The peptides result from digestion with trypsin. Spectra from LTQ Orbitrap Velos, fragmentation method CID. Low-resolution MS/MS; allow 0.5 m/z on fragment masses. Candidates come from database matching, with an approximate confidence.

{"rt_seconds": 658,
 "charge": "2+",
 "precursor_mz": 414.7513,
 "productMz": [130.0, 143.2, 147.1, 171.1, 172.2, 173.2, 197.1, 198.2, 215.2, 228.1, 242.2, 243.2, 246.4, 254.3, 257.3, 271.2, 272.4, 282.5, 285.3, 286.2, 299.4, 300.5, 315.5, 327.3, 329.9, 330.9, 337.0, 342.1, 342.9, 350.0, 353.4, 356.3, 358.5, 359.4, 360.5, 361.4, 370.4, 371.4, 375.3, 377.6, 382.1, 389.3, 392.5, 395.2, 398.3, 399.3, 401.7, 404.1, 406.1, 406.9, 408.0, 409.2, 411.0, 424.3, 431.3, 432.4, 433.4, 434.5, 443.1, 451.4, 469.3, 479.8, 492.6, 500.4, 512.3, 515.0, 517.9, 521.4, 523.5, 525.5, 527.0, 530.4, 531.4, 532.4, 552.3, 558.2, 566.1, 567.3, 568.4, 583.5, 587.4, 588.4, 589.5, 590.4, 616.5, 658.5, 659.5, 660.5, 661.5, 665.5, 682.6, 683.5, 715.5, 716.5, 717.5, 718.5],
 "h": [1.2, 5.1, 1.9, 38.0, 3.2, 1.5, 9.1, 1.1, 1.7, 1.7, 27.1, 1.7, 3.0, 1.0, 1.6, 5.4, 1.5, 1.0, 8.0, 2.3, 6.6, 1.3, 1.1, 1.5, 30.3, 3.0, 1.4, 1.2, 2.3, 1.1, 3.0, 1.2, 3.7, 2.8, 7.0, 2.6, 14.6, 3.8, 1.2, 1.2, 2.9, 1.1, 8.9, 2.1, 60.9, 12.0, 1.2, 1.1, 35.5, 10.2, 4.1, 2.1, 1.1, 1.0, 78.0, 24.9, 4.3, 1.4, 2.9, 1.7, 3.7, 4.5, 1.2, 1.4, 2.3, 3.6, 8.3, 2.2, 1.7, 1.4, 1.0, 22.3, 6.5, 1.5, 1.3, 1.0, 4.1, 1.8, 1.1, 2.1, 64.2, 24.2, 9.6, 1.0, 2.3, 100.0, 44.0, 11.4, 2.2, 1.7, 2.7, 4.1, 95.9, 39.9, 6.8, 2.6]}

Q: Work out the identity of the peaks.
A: 246.4 y2, 431.3 y4, 530.4 y5, 587.4 y6, 658.5 y7, 329.9 y7++, 715.5 y8, 171.1 b2, 242.2 b3, 398.3 b5, 469.3 b6, 583.5 b7, 143.2 a2, 271.2 a4, 406.1 prec-H2O++, 399.3 b5 isotope, 432.4 y4 isotope, 531.4 y5 isotope, 588.4 y6 isotope, 659.5 y7 isotope, 716.5 y8 isotope

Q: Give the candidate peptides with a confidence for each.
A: IGAGVANVK
Certainty: 99%